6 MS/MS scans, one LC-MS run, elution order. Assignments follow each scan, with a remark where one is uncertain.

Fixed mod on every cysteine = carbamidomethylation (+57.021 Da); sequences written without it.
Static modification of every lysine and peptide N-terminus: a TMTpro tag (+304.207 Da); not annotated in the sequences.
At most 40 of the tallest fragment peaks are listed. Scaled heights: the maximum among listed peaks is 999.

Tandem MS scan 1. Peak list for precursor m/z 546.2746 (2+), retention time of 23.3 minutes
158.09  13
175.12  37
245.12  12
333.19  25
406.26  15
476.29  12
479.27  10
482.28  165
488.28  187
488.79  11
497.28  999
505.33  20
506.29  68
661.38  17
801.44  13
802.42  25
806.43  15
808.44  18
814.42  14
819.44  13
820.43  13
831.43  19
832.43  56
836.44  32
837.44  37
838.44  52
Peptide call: TVSS[Phospho]ASR (toss-up, 50%); or TVS[Phospho]SASR (toss-up, 45%)
The site of the modification is ambiguous.
Peak assignments, taking the likeliest candidate:
497.28  precursor-H3PO4++
175.12  y1
333.19  y3
505.33  b2
661.38  b4-H3PO4
406.26  b1
158.09  y1-NH3
819.44  b6-H3PO4
245.12  y2-NH3

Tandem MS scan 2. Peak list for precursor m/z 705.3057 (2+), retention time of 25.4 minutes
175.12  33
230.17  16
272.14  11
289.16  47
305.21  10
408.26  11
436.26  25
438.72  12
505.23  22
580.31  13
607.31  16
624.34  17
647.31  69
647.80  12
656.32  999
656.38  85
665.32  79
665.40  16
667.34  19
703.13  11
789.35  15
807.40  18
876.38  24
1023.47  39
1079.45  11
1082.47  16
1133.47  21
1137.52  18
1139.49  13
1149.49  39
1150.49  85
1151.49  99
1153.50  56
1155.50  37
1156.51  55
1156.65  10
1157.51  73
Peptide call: MSGSAS[Phospho]SENR (very likely, 95%)
Share of listed intensity explained: 61%
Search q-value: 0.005
Residues whose order the peaks leave open: S2-G3, A5-S6, S7-E8
Peak assignments:
656.32  precursor-H3PO4++
289.16  y2
1023.47  b8-H3PO4
175.12  y1
436.26  b1
876.38  y9-H3PO4
505.23  y4
667.34  b4
1137.52  b9-H3PO4
807.40  b6-H3PO4
789.35  y8-H3PO4
580.31  b3
272.14  y2-NH3
408.26  a1
305.21  cleaved tag

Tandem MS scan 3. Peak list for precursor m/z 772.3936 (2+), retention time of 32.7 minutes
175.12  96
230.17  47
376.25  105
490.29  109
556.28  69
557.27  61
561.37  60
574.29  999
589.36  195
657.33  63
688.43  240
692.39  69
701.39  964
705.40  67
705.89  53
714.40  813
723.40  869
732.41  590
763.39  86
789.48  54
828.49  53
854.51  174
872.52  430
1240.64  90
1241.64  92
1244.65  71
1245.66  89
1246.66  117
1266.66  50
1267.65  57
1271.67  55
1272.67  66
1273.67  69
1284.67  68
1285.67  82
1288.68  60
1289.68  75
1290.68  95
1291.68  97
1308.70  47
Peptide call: ANVVTT[Phospho]PSTNR (near certain, 99%)
Share of listed intensity explained: 46%
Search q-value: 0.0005
Residues whose order the peaks leave open: P7-N10
Peak assignments:
574.29  y5
723.40  precursor-H3PO4++
872.52  b6-H3PO4
688.43  b4
589.36  b3
490.29  b2
376.25  b1
175.12  y1
763.39  precursor-H2O++
556.28  y5-H2O
657.33  y6-H3PO4
557.27  y5-NH3
561.37  a3
789.48  b5

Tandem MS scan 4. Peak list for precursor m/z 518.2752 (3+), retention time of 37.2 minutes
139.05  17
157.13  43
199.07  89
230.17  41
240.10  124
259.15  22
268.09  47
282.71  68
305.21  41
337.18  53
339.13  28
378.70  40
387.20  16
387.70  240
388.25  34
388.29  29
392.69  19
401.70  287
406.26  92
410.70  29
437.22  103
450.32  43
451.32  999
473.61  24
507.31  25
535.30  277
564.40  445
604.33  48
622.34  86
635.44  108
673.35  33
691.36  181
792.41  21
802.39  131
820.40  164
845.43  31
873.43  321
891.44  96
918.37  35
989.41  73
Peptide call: TESS[Phospho]EALK (very likely, 90%); or TES[Phospho]SEALK (long shot, 10%)
The site of the modification is ambiguous.
Share of listed intensity explained: 59%
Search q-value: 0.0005
Residues whose order the peaks leave open: S4-E5
Peak assignments, taking the likeliest candidate:
451.32  y1
564.40  y2
535.30  b2
691.36  b4-H3PO4
820.40  b5-H3PO4
635.44  y3
891.44  b6-H3PO4
406.26  b1
622.34  b3
989.41  b6
282.71  y2++
604.33  b3-H2O
305.21  cleaved tag
918.37  b5
507.31  a2

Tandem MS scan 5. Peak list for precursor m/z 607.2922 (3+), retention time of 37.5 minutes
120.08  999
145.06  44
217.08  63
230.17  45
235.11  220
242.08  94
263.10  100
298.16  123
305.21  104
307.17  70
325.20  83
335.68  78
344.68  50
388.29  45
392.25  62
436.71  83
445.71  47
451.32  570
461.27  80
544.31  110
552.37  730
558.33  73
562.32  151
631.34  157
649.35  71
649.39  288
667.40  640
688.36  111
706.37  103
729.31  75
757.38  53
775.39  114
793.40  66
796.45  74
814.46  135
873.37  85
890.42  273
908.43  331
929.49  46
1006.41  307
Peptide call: SS[Phospho]TSGSDFDTK (likely, 80%); or SST[Phospho]SGSDFDTK (long shot, 10%); or SSTS[Phospho]GSDFDTK (long shot, 5%)
The site of the modification is ambiguous.
Peak assignments, taking the likeliest candidate:
120.08  immonium F
552.37  y2
667.40  y3
451.32  y1
908.43  b7-H3PO4
1006.41  b7
649.39  y3-H2O
235.11  int DF-CO
562.32  b3-H3PO4
814.46  y4
305.21  cleaved tag
706.37  b5-H3PO4
263.10  int DF
873.37  b6-H2O
325.20  y3-H2O++
461.27  b2-H3PO4
729.31  b4-H2O
796.45  y4-H2O
649.35  b4-H3PO4
793.40  b6-H3PO4
217.08  int DT
392.25  b1
929.49  y5
145.06  int SG

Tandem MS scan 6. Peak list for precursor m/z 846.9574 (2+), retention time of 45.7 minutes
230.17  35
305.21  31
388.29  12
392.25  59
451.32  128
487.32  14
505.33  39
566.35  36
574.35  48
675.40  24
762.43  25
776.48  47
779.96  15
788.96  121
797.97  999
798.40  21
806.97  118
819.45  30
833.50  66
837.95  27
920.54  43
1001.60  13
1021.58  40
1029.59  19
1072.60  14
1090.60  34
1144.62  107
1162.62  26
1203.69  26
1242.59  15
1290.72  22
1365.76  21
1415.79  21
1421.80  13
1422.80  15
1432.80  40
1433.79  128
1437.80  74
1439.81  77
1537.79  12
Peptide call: SIS[Phospho]TSGPLDK (near certain, 98%)
Share of listed intensity explained: 70%
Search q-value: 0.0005
Residues whose order the peaks leave open: P7-L8
Peak assignments:
797.97  precursor-H3PO4++
451.32  y1
1144.62  b9-H3PO4
833.50  y5
392.25  b1
574.35  b3-H3PO4
776.48  y4
920.54  y6
1021.58  y7
505.33  b2
566.35  y2
1090.60  y8-H3PO4
305.21  cleaved tag
819.45  b6-H3PO4
837.95  precursor-H2O++
1203.69  y9-H3PO4
762.43  b5-H3PO4
675.40  b4-H3PO4
1029.59  b8-H3PO4
1242.59  b9
487.32  b2-H2O

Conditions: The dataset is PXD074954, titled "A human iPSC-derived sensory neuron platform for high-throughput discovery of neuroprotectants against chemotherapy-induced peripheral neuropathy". The biological material was derived from Homo sapiens. Sample details: run type: fraction series; extract: Fe-NTA phosphopeptide enrichment; fraction: 23. Protease for the digest: trypsin. The instrument was Orbitrap Ascend, and the fragmentation method was HCD.